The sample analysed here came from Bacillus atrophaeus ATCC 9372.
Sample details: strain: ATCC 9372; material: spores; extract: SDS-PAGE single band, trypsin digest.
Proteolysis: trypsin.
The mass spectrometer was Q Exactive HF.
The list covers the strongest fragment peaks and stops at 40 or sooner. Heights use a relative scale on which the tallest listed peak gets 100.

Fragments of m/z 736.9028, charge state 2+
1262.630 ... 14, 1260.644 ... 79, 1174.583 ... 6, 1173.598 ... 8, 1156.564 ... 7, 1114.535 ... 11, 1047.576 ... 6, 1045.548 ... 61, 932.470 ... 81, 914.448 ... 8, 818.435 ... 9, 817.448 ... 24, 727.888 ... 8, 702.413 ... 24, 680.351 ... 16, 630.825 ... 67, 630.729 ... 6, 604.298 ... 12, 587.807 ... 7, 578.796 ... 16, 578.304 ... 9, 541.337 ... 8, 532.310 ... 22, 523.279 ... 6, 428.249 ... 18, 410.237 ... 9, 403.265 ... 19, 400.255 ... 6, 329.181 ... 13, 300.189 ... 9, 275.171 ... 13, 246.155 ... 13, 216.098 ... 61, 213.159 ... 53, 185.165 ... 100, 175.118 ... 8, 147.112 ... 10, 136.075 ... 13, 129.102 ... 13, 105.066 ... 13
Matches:
#1 IVSQIDDAVEKGAK (almost certain)
Elemental formula: C63H109N17O23
Share of listed intensity explained: 87%
Bonds covered: 11 of 13
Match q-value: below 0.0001
From protein: Aldehyde dehydrogenase (BATR1942_20665, A0ABN3ZJD4)
Position in protein: 317-330
Protein's organism: Bacillus atrophaeus
Precursor neutral mass: 1471.791 Da
Fragment ions:
129.102 y1-H2O
147.112 y1
185.165 a2
213.159 b2
216.098 SQ internal
275.171 y3
300.189 b3
329.181 SQI internal
400.255 a4
403.265 y4
410.237 b4-H2O
428.249 b4
523.279 y10++
532.310 y5
541.337 b5
578.304 y11-H2O++
578.796 y11-NH3++
630.825 y12++
680.351 y13++
702.413 y7
727.888 p-H2O++
817.448 y8
914.448 y9-H2O
932.470 y9
1045.548 y10
1156.564 y11-NH3
1173.598 y11
1260.644 y12